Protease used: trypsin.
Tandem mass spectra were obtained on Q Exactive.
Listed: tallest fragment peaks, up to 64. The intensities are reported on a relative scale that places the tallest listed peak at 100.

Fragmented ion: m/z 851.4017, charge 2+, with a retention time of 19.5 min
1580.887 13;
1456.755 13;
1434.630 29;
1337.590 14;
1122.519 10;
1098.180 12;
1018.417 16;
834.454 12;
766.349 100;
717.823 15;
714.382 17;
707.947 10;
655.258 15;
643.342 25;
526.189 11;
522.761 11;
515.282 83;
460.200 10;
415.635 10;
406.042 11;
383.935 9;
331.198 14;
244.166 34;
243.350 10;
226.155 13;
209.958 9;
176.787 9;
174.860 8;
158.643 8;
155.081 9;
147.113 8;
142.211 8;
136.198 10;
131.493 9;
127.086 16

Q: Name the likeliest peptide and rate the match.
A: LGPPSEEDYAQPSSPK - 99%

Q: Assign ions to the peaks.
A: 147.113 -> y1; 244.166 -> y2; 331.198 -> y3; 515.282 -> y5; 643.342 -> y6; 714.382 -> y7; 1337.590 -> y12; 1434.630 -> y13; 717.823 -> y13^2; 766.349 -> y14^2; 226.155 -> y2-H2O; 127.086 -> internal GP-CO; 155.081 -> internal GP; 655.258 -> internal PPSEED

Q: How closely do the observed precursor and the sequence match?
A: Using the theoretical m/z of 851.4019, one obtains an error of -0.3 ppm.

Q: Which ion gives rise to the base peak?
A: Ion y14^2 is the peak at m/z 766.349: the last 14 residues (PPSEEDYAQPSSPK), charge 2+.

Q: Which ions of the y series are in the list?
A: y1, y2, y3, y5, y6, y7, y12, y13 and y14.